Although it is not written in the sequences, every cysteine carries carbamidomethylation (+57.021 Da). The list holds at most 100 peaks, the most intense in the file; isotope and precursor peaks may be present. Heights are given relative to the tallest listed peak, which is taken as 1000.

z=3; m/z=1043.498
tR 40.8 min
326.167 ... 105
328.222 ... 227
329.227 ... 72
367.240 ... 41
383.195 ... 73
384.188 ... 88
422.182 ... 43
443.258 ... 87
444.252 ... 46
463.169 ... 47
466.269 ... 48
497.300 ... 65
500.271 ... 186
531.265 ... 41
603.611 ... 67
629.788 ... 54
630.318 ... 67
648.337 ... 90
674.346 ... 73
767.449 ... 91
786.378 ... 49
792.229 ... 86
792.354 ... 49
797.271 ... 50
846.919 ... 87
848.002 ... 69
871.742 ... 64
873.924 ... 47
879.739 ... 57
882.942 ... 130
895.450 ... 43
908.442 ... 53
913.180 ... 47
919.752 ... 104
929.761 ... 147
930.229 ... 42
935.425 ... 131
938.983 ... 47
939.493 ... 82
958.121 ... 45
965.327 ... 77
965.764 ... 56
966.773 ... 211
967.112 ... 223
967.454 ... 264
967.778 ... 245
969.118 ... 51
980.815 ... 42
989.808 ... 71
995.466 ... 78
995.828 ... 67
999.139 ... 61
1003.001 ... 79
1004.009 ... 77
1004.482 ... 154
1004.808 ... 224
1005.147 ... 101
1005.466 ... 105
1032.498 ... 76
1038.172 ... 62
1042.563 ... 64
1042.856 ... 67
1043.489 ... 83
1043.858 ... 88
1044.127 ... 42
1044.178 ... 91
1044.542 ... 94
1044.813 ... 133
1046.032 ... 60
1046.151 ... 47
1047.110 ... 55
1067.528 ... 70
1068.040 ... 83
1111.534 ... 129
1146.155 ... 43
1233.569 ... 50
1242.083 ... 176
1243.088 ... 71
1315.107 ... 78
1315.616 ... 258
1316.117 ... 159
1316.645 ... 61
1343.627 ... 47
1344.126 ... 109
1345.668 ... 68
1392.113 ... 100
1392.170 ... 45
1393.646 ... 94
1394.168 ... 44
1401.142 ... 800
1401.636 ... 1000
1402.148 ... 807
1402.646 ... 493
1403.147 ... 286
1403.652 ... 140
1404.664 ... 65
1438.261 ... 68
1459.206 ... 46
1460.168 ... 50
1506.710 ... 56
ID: IVTSTYKGGEGAHYNLAIEESCTFGDPIV, tentative, 60%
Precursor neutral mass: 3127.472 Da
Fragment assignments: y3 (328.222) | y3 13C (329.227) | int(GDPI) (383.195) | y4 (443.258) | y5 (500.271) | y9 (995.466) | b19^2 (1003.001) | b20^2 (1067.528) | b24^2 (1315.107) | b25^2 (1343.627) | b25^2 13C (1344.126) | b26-18^2 (1392.113) | b26^2 (1401.142) | b26^2 13C (1401.636) | b26^2 13C2 (1402.148) | b26^2 13C3 (1402.646)

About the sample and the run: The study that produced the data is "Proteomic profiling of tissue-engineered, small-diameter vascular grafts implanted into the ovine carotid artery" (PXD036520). Sample from Ovis aries. Digestion enzyme: trypsin. Measured on timsTOF Pro.